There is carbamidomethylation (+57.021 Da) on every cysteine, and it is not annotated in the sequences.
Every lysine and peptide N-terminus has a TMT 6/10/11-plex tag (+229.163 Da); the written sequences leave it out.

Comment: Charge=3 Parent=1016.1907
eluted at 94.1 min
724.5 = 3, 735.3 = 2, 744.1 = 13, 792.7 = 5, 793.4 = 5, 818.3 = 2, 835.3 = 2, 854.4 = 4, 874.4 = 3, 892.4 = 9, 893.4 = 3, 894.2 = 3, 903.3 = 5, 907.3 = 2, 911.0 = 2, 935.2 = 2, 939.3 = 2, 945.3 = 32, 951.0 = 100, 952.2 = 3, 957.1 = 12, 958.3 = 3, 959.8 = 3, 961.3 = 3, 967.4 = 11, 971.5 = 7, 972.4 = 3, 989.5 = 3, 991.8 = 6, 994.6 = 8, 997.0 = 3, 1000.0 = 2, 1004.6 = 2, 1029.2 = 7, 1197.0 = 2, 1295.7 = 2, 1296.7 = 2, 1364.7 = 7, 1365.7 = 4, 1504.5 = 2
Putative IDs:
1. NHLLQFALES[Phospho]PAKS[Phospho]PASSSSK [moderate]
2. NHLLQFALES[Phospho]PAKSPASSS[Phospho]SK [very low]
3. NHLLQFALES[Phospho]PAKSPASS[Phospho]SSK [very low]
4. NHLLQFALES[Phospho]PAKSPASSSS[Phospho]K [very low]
The peaks do not settle the modification site.
Ions assigned, assuming the first:
- y5, 724.5
- y7, 892.4
- b9, 1295.7
- b13++, 994.6
- y7-H2O, 874.4
- b10-H3PO4, 1364.7
- b13-H3PO4++, 945.3
- b14-H3PO4++, 1029.2
- y11-H3PO4++ or y10++, 744.1
- y7 isotope, 893.4
- b9 isotope, 1296.7
- b10-H3PO4 isotope, 1365.7

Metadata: The sample originates from Homo sapiens. Conditions of this sample: strain: HEK293T; material: cells; extract: phosphopeptide enrichment (Fe-NTA); fraction: 1. The proteins were cleaved with trypsin. Fragment spectra were generated by CID and measured on Orbitrap Fusion Lumos. Fragment masses are of low resolution, good to about 0.5 m/z.